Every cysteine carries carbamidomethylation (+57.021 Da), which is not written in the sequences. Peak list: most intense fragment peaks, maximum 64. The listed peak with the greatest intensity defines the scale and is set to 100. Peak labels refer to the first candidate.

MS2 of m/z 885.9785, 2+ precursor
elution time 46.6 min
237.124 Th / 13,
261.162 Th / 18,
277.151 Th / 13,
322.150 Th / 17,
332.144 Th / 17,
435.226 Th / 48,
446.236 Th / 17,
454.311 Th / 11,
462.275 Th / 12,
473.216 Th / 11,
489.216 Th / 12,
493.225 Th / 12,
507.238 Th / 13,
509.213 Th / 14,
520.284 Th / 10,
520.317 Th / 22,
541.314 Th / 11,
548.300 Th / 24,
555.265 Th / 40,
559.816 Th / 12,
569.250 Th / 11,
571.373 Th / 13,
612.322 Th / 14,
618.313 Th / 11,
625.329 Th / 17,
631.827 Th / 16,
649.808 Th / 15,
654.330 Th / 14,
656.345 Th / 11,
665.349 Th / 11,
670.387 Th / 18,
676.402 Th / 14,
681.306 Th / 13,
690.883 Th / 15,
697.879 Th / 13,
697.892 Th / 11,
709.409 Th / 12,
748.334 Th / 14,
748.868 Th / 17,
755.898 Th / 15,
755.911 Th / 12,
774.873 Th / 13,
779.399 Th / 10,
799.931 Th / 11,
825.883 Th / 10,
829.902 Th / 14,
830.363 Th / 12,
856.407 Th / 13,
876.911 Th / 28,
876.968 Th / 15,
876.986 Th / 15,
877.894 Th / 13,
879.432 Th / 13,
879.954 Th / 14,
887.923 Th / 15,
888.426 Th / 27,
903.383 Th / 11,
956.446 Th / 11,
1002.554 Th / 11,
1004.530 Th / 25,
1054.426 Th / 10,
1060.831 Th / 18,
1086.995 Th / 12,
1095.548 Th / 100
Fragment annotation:
555.265 → y4+
654.330 → y5+ +V
1095.548 → y10+
612.322 → y11++ +K
435.226 → b4+
548.300 → b5+ +I
676.402 → b6+ +K
1004.530 → b10+
755.898 → b14++
876.968 → precursor-H2O++
Potential peptides: {"ITYGIKPSGSIVYMNK": 0.90}
PTMs: none
Error: +2.2 ppm
Share of listed intensity explained: 29%
Cleavages seen: 7 of 15
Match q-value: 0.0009
Order taken from the database: I1-G4, P7-S10, Y13-M14, N15-K16

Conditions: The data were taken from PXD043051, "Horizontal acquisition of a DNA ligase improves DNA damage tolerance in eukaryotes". Derived from Adineta vaga. Experimental condition: material: whole animal soluble protein extract. Peptides were generated by digestion with trypsin. Mass spectrometer: timsTOF Pro.